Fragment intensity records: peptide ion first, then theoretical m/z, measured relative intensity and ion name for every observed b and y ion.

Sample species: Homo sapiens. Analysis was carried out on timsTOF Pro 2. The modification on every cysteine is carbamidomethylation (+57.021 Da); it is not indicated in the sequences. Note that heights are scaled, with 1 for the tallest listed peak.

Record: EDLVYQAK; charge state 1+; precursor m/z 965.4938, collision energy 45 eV
    Mz 346.2085 Int 0.56 y3
    Mz 358.1609 Int 0.78 b3
    Mz 457.2293 Int 0.67 b4
    Mz 509.2718 Int 1.00 y4
    Mz 608.3402 Int 0.20 y5
    Mz 620.2926 Int 0.40 b5
    Mz 721.4243 Int 0.36 y6
    Mz 748.3512 Int 0.52 b6
    Mz 819.3883 Int 0.14 b7

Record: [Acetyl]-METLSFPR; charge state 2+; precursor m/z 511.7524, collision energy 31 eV
    Mz 303.1009 Int 0.28 b2
    Mz 404.1486 Int 0.28 b3
    Mz 419.2401 Int 0.45 y3
    Mz 506.2722 Int 1.00 y4
    Mz 619.3562 Int 0.53 y5
    Mz 720.4039 Int 0.45 y6
    Mz 849.4465 Int 0.37 y7

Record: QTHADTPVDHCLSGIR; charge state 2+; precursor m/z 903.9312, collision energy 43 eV
    Mz 438.2096 Int 0.46 b4
    Mz 553.2365 Int 0.85 b5
    Mz 654.2842 Int 0.48 b6
    Mz 705.3712 Int 0.63 y6
    Mz 842.4301 Int 1.00 y7
    Mz 957.4571 Int 0.42 y8
    Mz 965.4323 Int 0.40 b9
    Mz 1153.5782 Int 0.40 y10
    Mz 1254.6260 Int 0.71 y11
    Mz 1440.6899 Int 0.32 y13

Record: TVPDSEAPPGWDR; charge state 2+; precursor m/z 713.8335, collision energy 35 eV
    Mz 290.1459 Int 0.36 y2
    Mz 533.2466 Int 0.33 y4
    Mz 629.2777 Int 0.55 b6
    Mz 630.2994 Int 0.21 y5
    Mz 727.3522 Int 1.00 y6
    Mz 798.3893 Int 0.26 y7
    Mz 927.4319 Int 0.50 y8
    Mz 1014.4639 Int 0.24 y9
    Mz 1129.4908 Int 0.20 y10
    Mz 1226.5437 Int 0.41 y11

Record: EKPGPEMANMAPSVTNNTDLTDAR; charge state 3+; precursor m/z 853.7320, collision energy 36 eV
    Mz 361.1830 Int 1.00 y3
    Mz 477.7211 Int 0.43 b9++
    Mz 543.2413 Int 0.50 b10++
    Mz 560.7651 Int 0.45 y10++
    Mz 575.3148 Int 0.36 y5
    Mz 578.7599 Int 0.44 b11++
    Mz 653.8153 Int 0.04 y12++
    Mz 670.8023 Int 0.39 b13++
    Mz 690.3417 Int 0.18 y6
    Mz 702.3417 Int 0.50 y13++
    Mz 791.3894 Int 0.39 y7
    Mz 884.9033 Int 0.40 b17++
    Mz 905.4323 Int 0.41 y8
    Mz 954.4349 Int 0.18 b9
    Mz 1019.4752 Int 0.46 y9
    Mz 1085.4755 Int 0.33 b10
    Mz 1120.5229 Int 0.54 y10
    Mz 1156.5126 Int 0.18 b11
    Mz 1157.5199 Int 0.25 b22++
    Mz 1193.0385 Int 0.31 b23++
    Mz 1219.5913 Int 0.18 y11
    Mz 1306.6233 Int 0.17 y12
    Mz 1403.6761 Int 0.16 y13

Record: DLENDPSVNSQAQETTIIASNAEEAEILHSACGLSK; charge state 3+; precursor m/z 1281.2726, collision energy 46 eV
    Mz 358.1609 Int 0.56 b3
    Mz 472.2038 Int 0.41 b4
    Mz 564.2810 Int 0.41 y5
    Mz 587.2308 Int 1.00 b5
    Mz 771.3156 Int 0.35 b7
    Mz 859.4091 Int 0.64 y8
    Mz 864.9147 Int 0.51 y16++
    Mz 870.3840 Int 0.59 b8
    Mz 908.4307 Int 0.48 y17++
    Mz 943.9493 Int 0.72 y18++
    Mz 972.4931 Int 0.40 y9
    Mz 1000.4913 Int 0.59 y19++
    Mz 1057.0333 Int 0.35 y20++
    Mz 1107.5571 Int 0.57 y21++
    Mz 1199.5175 Int 0.67 b11
    Mz 1286.6316 Int 0.56 y24++
    Mz 1486.7169 Int 0.49 y28++
    Mz 1579.7671 Int 0.57 y30++

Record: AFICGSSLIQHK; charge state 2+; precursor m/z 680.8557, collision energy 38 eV
    Mz 219.1128 Int 0.86 b2
    Mz 412.2303 Int 1.00 y3
    Mz 525.3143 Int 0.73 y4
    Mz 549.2490 Int 0.40 b5
    Mz 638.3984 Int 0.32 y5
    Mz 725.4304 Int 0.76 y6
    Mz 812.4625 Int 0.32 y7
    Mz 869.4839 Int 0.68 y8
    Mz 1029.5146 Int 0.71 y9

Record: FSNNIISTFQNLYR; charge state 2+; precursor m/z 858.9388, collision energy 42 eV
    Mz 338.1823 Int 0.56 y2
    Mz 349.1506 Int 0.35 b3
    Mz 451.2664 Int 0.18 y3
    Mz 463.1936 Int 0.56 b4
    Mz 565.3093 Int 0.34 y4
    Mz 576.2776 Int 1.00 b5
    Mz 689.3617 Int 0.14 b6
    Mz 693.3679 Int 0.27 y5
    Mz 776.3937 Int 0.38 b7
    Mz 840.4363 Int 0.62 y6
    Mz 941.4839 Int 0.63 y7
    Mz 1028.5160 Int 0.63 y8
    Mz 1141.6000 Int 0.37 y9
    Mz 1152.5684 Int 0.36 b10
    Mz 1368.7271 Int 0.49 y11
    Mz 1379.6954 Int 0.16 b12

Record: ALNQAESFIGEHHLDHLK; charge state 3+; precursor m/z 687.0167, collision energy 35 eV
    Mz 299.1714 Int 0.48 b3
    Mz 397.2558 Int 0.73 y3
    Mz 427.2299 Int 0.37 b4
    Mz 543.2780 Int 0.77 y9++
    Mz 599.8200 Int 0.85 y10++
    Mz 673.3542 Int 0.12 y11++
    Mz 716.8702 Int 1.00 y12++
    Mz 781.3915 Int 0.55 y13++
    Mz 816.9101 Int 0.55 y14++
    Mz 880.9394 Int 0.81 y15++
    Mz 899.4846 Int 0.31 y7
    Mz 937.9608 Int 0.68 y16++
    Mz 994.5029 Int 0.57 y17++
    Mz 1085.5487 Int 0.32 y9
    Mz 1198.6327 Int 0.38 y10